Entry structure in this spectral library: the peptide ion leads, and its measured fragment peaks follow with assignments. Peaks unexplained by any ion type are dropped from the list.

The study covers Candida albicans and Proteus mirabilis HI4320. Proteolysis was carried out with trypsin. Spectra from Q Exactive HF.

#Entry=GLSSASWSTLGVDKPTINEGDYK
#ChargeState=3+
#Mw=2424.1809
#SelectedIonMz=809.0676
#m/z	RelativeIntensity	label
129.102	37.3	y1-H2O+
130.086	8.5	y1-NH3+
136.075	12.4	imm(Y)
143.118	100.0	a2+
147.076	5.8	y2-NH3++
147.113	21.0	y1+
157.060	11.2	int SS-H2O
159.077	5.4	int SA
159.091	34.4	imm(W)
171.112	37.4	b2+
175.071	6.1	int SS
201.123	5.4	int LS
216.096	5.1	int NE-CO
240.134	15.8	b3-H2O+
244.091	4.6	int NE
244.128	10.8	int DK
246.125	5.8	int SW-CO
258.144	8.9	b3+
272.157	3.8	int TLG
274.117	13.3	int SW
292.163	3.7	y2-H2O+
310.176	39.0	y2+
327.168	4.3	b4-H2O+
385.207	4.5	int LGVD
482.223	8.9	y4+
611.266	4.5	y5+
725.311	15.7	y6+
1018.476	4.0	y9-H2O+
1036.494	39.9	y9+
1164.584	7.8	y10+
1165.584	8.2	y10+ isotope
1279.608	8.2	y11+
1435.700	14.0	y13+
Confidence: secure

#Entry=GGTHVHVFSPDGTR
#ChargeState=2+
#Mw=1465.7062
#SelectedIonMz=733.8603
#m/z	RelativeIntensity	label
158.092	6.6	y1-NH3+
175.119	26.9	y1+
209.139	26.1	int HV-CO
211.119	4.7	int TH-CO
213.087	4.7	int PD
237.134	30.8	int HV
239.114	5.9	int TH
325.161	34.5	a4+
333.188	100.0	y3+
335.145	18.2	b4-H2O+
336.201	5.7	int VHV
353.156	59.0	b4+
424.230	43.8	a5+
434.212	8.5	b5-H2O+
452.225	37.1	b5+
471.236	3.3	int HVFS
528.236	7.3	y5-NH3+
545.265	14.5	y5+
561.289	14.1	a6+
571.273	5.3	b6-H2O+
589.284	19.5	b6+
615.274	3.6	y6-NH3+
632.297	13.9	y6+
660.358	9.1	a7+
688.351	13.8	b7+
779.367	46.5	y7+
835.413	3.4	b8+
878.436	39.2	y8+
997.479	3.3	y9-H2O+
998.468	4.0	y9-NH3+
1015.494	79.0	y9+
1114.562	19.9	y10+
Confidence: secure

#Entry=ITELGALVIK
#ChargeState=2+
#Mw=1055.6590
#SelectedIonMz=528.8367
#m/z	RelativeIntensity	label
129.102	24.1	y1-H2O+
130.087	25.3	y1-NH3+
147.113	47.4	y1+
171.113	11.9	int LG
185.128	7.3	int AL
185.165	14.3	int LV-CO
187.144	65.0	a2+
197.128	100.0	b2-H2O+
203.102	32.3	int TE-CO
213.086	15.0	int TE-H2O
213.160	21.8	int LV
215.139	43.5	b2+
231.097	28.2	int TE
242.150	97.5	int LGA
260.197	50.4	y2+
326.171	34.4	b3-H2O+
341.219	55.6	int GALV
355.235	35.0	int LGAL
359.266	34.9	y3+
371.190	14.5	int ELGA
472.347	17.9	y4+
567.312	24.5	b6-H2O+
585.320	13.0	b6+
600.408	57.8	y6+
713.495	45.4	y7+
842.536	19.8	y8+
943.580	20.1	y9+
Confidence: secure

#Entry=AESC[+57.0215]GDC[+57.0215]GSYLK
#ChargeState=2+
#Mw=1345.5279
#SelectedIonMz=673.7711
#m/z	RelativeIntensity	label
129.102	28.5	y1-H2O+
130.086	26.5	y1-NH3+
133.043	24.5	imm(C(cam))
136.076	20.1	imm(Y)
147.113	41.7	y1+
173.092	100.0	a2+
201.087	77.6	b2+
218.060	8.6	int C[+57.0215]G
220.076	8.4	int SC[+57.0215]-CO
242.186	3.4	y2-H2O+
248.070	20.1	int SC[+57.0215]
260.197	28.4	y2+
270.108	7.4	b3-H2O+
287.081	9.0	int SC[+57.0215]G-H2O
288.117	9.3	b3+
290.115	5.9	int GSY-H2O
305.092	13.9	int SC[+57.0215]G
308.125	5.3	int GSY
333.086	17.1	int C[+57.0215]GD
420.119	10.0	int SC[+57.0215]GD
423.261	20.9	y3+
468.153	4.7	int C[+57.0215]GSY
510.292	10.9	y4+
567.314	23.6	y5+
727.346	42.0	y6+
842.374	14.9	y7+
881.390	3.5	y8-H2O+
899.393	62.1	y8+
1059.422	12.2	y9+
1146.454	20.5	y10+
Confidence: secure

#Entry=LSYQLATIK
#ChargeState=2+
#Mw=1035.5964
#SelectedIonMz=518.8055
#m/z	RelativeIntensity	label
129.102	10.8	y1-H2O+
130.086	11.8	y1-NH3+
136.076	100.0	imm(Y)
147.113	19.8	y1+
157.133	6.1	int LA-CO
173.128	19.7	a2+
185.128	5.5	int LA
187.143	8.5	int TI-CO
197.128	6.0	int TI-H2O
201.123	9.7	b2+
214.156	4.1	int QL-CO
215.138	3.6	int TI
223.108	14.9	int SY-CO
242.149	6.3	int QL
251.102	5.8	int SY
260.197	9.1	y2+
268.165	8.4	int LAT-H2O
286.176	8.6	int LAT
292.128	18.4	int YQ
361.244	13.4	y3+
405.213	5.6	int YQL
414.271	4.2	y4-H2O+
432.281	15.3	y4+
545.364	15.4	y5+
656.401	7.9	y6-NH3+
673.427	6.3	y6+
836.494	6.5	y7+
923.532	6.7	y8+
Confidence: secure